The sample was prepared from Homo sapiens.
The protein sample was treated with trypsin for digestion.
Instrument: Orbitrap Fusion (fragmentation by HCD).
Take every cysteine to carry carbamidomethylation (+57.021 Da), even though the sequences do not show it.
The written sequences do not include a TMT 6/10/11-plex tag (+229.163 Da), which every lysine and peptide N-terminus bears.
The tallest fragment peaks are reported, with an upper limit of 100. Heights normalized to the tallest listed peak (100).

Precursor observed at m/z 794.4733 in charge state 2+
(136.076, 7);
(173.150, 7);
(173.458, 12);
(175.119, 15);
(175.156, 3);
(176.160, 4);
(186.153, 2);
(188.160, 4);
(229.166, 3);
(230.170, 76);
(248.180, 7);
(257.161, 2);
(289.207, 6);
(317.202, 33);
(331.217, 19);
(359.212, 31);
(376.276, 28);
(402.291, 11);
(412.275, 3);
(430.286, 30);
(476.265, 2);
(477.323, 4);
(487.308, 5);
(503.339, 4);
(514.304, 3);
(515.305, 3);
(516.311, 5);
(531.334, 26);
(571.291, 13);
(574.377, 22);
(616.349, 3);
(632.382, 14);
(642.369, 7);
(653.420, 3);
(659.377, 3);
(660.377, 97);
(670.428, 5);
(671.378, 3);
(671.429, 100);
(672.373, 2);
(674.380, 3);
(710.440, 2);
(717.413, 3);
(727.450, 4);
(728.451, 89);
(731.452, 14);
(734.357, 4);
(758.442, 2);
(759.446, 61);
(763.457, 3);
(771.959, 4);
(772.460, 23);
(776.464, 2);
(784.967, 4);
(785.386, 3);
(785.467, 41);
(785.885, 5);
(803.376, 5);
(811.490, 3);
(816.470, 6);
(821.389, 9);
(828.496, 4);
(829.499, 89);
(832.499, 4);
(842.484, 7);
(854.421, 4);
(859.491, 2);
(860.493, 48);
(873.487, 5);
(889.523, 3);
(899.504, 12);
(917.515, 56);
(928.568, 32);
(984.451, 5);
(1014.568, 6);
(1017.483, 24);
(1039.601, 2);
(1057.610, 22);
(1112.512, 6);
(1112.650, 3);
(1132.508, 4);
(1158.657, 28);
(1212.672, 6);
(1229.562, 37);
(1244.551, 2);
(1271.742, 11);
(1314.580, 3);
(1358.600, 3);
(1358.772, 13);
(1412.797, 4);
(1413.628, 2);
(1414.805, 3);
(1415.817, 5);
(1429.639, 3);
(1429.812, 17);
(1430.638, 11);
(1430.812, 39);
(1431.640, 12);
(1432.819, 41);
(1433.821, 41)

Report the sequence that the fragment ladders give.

Precursor m/z = 794.4733, charge = 2+, neutral mass = 1586.932 Da.

y series, C-terminal end first, starting from the mass of water plus a proton (19.018):
y1 376.276: +357.258 = K(+229.16)
y2 477.323: +101.047 = T
y3 574.377: +97.054 = P
y4 671.429: +97.052 = P
y5 728.451: +57.022 = G
y6 829.499: +101.048 = T
y7 928.568: +99.069 = V
y8 1057.610: +129.042 = E
y9 1158.657: +101.047 = T
y10 1271.742: +113.085 = L/I
Intact peptide (MH+) less the final y ion: 316.20 = S with the terminal +229.16

From the N-terminus, the b series, with one proton (1.007) as its origin:
b1 317.202: +316.195 = S with the terminal +229.16
b2 430.286: +113.084 = L/I
b3 531.334: +101.048 = T
b4 660.377: +129.043 = E
b5 759.446: +99.069 = V
b6 860.493: +101.047 = T
b7 917.515: +57.022 = G
b8 1014.568: +97.053 = P
b10 1212.672: +198.104 = possibly P + T
The last b ion falls 357.26 short of MH+ minus water, which corresponds to K(+229.16)

The peptide SLTEVTGPPTK is the match, with a theoretical mass of 1586.929 Da. Caveat: nothing in these steps tells L from I.

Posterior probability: 99%
Fragment ions: [(230.170, "intact tag"), (289.207, "a1"), (317.202, "b1"), (376.276, "y1"), (402.291, "a2"), (412.275, "b2-H2O"), (430.286, "b2"), (477.323, "y2"), (503.339, "a3"), (531.334, "b3"), (574.377, "y3"), (632.382, "a4"), (642.369, "b4-H2O"), (653.420, "y4-H2O"), (660.377, "b4"), (671.429, "y4"), (710.440, "y5-H2O"), (728.451, "y5"), (731.452, "a5"), (759.446, "b5"), (785.467, "p-H2O 2+"), (811.490, "y6-H2O"), (829.499, "y6"), (832.499, "a6"), (842.484, "b6-H2O"), (860.493, "b6"), (889.523, "a7"), (899.504, "b7-H2O"), (917.515, "b7"), (928.568, "y7"), (1014.568, "b8"), (1039.601, "y8-H2O"), (1057.610, "y8"), (1158.657, "y9"), (1212.672, "b10"), (1271.742, "y10")]
Another precursor seems to contribute: EPDYSYQMAVR, charge 2, m/z 794.39; its peaks: y1 175.119, y4 476.265, b3 571.291, b4 734.357, b5 821.389, y7 854.421, b6 984.451, y8 1017.483, b7 1112.512, y9 1132.508, y10 1229.562, b9 1314.580